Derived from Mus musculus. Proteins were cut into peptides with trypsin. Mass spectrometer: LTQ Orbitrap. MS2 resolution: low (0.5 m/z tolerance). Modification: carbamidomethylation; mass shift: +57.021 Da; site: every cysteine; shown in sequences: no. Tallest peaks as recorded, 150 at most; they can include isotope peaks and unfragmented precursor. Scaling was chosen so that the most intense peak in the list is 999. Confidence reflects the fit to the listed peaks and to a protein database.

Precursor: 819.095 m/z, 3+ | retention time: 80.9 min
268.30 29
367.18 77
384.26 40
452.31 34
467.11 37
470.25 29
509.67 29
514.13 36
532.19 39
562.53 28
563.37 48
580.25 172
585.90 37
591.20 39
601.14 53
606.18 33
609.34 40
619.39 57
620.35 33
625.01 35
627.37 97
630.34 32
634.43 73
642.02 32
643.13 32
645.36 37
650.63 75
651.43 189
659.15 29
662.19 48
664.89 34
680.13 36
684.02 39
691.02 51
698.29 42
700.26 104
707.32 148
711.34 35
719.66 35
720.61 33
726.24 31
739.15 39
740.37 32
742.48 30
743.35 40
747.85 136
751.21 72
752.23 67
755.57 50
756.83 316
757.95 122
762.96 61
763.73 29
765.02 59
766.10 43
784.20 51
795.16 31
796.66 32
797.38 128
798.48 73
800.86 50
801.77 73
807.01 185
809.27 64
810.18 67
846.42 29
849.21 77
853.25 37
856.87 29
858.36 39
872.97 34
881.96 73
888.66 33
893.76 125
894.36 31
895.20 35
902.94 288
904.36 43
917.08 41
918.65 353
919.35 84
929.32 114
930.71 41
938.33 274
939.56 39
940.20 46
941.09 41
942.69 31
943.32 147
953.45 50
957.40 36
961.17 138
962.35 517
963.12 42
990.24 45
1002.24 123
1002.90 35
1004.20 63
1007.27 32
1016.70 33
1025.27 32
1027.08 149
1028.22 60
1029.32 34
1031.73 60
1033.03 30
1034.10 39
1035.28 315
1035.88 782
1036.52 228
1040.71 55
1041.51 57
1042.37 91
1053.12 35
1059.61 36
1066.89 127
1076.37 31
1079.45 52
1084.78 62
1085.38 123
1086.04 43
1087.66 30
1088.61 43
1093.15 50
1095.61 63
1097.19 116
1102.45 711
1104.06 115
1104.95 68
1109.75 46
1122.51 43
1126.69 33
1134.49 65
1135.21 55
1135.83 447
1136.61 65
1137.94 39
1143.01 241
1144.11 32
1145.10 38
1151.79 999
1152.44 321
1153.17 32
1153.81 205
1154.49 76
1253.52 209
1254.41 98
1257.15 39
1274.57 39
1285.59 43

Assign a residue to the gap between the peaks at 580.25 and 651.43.
With a residue mass of 71.04, alanine (A) matches the gap of 71.18.

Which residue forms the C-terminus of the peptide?
Residue: lysine (K).

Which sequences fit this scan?
AITVFSPDGHLFQVEYAQEAVK(+6)
Chance of being right: 99%

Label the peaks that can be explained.
532.19 b5+, 580.25 y5+, 651.43 y6+, 747.85 b14-H2O++, 756.83 b14++, 797.38 y7-NH3+, 798.48 y7-NH3+ 13C, 902.94 b16++, 918.65 y16++, 929.32 b17-H2O++, 938.33 b17++, 943.32 y8+, 962.35 y17++, 1002.24 b18++, 1027.08 y18-H2O++, 1035.88 y18++, 1042.37 y9+, 1066.89 b19++, 1085.38 y19++, 1102.45 b20++, 1135.83 y20++, 1143.01 b21-H2O++, 1151.79 b21++, 1285.59 b12+

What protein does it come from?
Proteasome subunit alpha type-8 (Psma8, Q9CWH6), residues 8 to 29; number of other genes with the same peptide: 1.

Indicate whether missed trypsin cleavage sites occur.
None.